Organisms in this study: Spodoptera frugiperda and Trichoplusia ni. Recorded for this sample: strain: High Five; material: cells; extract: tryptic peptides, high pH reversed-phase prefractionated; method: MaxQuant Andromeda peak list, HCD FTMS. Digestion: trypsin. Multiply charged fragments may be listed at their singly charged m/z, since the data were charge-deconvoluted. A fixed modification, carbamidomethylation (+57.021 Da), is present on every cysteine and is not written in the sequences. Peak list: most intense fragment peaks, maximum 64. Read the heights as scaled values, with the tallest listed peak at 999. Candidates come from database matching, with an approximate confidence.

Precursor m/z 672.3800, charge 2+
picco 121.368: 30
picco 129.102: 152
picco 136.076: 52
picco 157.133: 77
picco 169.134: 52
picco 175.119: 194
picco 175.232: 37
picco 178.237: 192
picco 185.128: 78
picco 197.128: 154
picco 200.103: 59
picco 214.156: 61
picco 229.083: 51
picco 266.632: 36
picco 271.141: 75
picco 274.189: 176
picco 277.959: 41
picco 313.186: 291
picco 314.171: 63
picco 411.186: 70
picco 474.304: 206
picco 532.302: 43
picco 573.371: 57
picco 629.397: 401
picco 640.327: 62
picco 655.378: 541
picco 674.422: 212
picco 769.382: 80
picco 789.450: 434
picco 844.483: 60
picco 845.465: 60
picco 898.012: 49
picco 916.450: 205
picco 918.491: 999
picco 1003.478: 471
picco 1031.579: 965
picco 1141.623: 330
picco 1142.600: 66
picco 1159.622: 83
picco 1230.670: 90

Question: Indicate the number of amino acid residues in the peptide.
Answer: 12 residues long.

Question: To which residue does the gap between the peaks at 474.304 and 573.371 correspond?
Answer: A residue mass of 99.068, that of valine (V), matches the observed gap of 99.067.

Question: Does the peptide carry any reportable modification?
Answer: No, nothing to report.

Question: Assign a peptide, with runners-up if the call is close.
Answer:
1. IAQLEDTVSLVR	99%

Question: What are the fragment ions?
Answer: 175.12: y1 | 274.19: y2 | 474.30: y4 | 573.37: y5 | 674.42: y6 | 789.45: y7 | 918.49: y8 | 1031.58: y9 | 1159.62: y10 | 1230.67: y11 | 185.13: b2 | 313.19: b3 | 1141.62: y10-H2O | 1142.60: y10-NH3 | 157.13: a2 | 200.10: internal AQ

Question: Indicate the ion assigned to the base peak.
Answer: m/z 918.491 is y8: the last 8 residues (EDTVSLVR), charge 1+.

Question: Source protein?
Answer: Nuclear pore membrane glycoprotein 210 (LOC113491631, A0A7E5V897, Trichoplusia ni), residues 280 to 291.